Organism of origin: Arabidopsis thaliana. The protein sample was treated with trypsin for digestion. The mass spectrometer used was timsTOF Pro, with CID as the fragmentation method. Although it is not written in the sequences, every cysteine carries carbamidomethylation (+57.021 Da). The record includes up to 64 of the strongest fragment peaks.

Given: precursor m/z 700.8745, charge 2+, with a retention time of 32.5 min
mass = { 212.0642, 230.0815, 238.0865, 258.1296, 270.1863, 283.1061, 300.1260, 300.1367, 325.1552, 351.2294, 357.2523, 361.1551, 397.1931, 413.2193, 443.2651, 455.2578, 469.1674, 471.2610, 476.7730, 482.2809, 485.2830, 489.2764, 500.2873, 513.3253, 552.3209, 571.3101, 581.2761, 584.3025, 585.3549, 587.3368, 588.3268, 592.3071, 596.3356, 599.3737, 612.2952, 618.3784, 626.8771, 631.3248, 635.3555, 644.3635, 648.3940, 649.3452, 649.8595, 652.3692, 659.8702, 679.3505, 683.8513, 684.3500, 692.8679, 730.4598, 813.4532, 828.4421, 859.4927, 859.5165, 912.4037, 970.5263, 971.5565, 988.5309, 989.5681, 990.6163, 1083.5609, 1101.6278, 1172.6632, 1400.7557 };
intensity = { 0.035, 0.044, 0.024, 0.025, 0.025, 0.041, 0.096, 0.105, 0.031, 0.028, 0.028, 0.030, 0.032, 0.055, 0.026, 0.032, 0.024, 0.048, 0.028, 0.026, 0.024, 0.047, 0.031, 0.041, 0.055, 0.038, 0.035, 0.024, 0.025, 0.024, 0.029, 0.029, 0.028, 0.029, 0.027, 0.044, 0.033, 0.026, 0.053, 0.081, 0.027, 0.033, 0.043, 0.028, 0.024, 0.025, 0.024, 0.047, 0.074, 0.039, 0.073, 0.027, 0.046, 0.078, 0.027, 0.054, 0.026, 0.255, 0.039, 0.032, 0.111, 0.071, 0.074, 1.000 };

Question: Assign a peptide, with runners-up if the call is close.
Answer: NNAIEEIKEAAAK
ID confidence: 99%

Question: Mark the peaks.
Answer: 212.0642 (b2-NH3+) | 283.1061 (b3-NH3+) | 300.1260 (b3+) | 413.2193 (b4+) | 471.2610 (y5-H2O+) | 489.2764 (y5+) | 592.3071 (b11++) | 635.3555 (y12-NH3++) | 730.4598 (y7+) | 859.4927 (y8+) | 970.5263 (y9-H2O+) | 988.5309 (y9+) | 1101.6278 (y10+) | 1172.6632 (y11+) | 1400.7557 (precursor+)

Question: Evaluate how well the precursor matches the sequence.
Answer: The expected m/z is 700.8726, making the error +2.7 ppm.

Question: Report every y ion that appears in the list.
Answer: y5, y7, y8, y9, y10 and y11.

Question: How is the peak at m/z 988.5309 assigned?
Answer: At m/z 988.5309: y9+, corresponding to the last 9 residues (EEIKEAAAK), charge 1+.

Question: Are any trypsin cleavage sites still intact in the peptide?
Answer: Yes; the enzyme missed 1, after K8.